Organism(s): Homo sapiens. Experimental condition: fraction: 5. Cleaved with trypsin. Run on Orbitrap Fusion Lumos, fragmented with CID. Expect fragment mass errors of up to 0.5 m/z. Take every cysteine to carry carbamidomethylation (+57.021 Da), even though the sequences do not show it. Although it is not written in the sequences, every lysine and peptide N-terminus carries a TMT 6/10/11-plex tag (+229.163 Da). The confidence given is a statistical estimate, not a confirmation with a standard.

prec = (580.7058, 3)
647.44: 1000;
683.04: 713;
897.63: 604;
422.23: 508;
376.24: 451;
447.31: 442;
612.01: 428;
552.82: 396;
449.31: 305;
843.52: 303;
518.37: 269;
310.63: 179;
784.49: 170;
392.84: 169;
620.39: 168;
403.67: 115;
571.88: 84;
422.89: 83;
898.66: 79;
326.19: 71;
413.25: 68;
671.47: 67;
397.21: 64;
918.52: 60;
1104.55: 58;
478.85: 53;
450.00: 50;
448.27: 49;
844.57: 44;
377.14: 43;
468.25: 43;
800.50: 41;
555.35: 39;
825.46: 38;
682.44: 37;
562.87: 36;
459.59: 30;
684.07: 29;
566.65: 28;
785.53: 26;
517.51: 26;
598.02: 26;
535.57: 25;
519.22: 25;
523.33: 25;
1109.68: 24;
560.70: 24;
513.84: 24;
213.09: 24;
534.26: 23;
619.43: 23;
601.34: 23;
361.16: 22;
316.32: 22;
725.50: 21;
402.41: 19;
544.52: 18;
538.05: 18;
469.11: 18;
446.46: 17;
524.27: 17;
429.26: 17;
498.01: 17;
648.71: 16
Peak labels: 376.24 = y1+; 447.31 = y2+; 518.37 = y3+; 316.32 = y4++; 843.52 = y6+; 422.23 = y6++; 478.85 = y7++; 535.57 = y8++; 671.47 = b4+; 784.49 = b5+; 392.84 = b5++; 897.63 = b6+; 449.31 = b6++; 1109.68 = b8+; 612.01 = b9++; 647.44 = b10++; 683.04 = b11++; 429.26 = y2-H2O+; 825.46 = y6-H2O+; 377.14 = y1+ 13C; 448.27 = y2+ 13C; 519.22 = y3+ 13C; 785.53 = b5+ 13C; 844.57 = y6+ 13C; 898.66 = b6+ 13C
Best hit: TLQVLLPDLAAK - secure, 99%
PTMs: only the fixed ones | Molecular formula: C75[13C]8H144N16[15N]2O21 | Theoretical neutral mass: 1739.0963 Da | Intensity explained: 74% | Bonds covered: 7 of 11 | From protein: Serine/threonine-protein kinase ATR (ATR, Q13535) | Location: 994-1005 | Organism: Homo sapiens | Neutral mass: 1739.096 Da